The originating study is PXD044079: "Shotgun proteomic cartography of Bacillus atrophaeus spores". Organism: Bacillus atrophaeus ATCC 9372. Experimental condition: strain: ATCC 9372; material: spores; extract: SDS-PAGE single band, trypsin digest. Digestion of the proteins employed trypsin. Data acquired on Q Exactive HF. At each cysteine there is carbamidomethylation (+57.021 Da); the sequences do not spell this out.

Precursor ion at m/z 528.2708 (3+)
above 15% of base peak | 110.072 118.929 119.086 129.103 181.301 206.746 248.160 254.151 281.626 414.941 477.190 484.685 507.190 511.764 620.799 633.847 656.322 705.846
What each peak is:
248.160	y2
620.799	y10^2
656.322	y11^2
705.846	y12^2
129.103	y1-H2O
511.764	y8-H2O^2
254.151	b3-H2O
Top candidate: ATVAAEDKEEYKTK (fairly high, 90%)
Molecular formula: C68H111N17O26
Theoretical neutral mass: 1581.7886 Da
Error: +1.2 ppm
Share of listed intensity explained: 48%
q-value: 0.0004
Order not shown by the fragments: A1-T2, A5-K12, T13-K14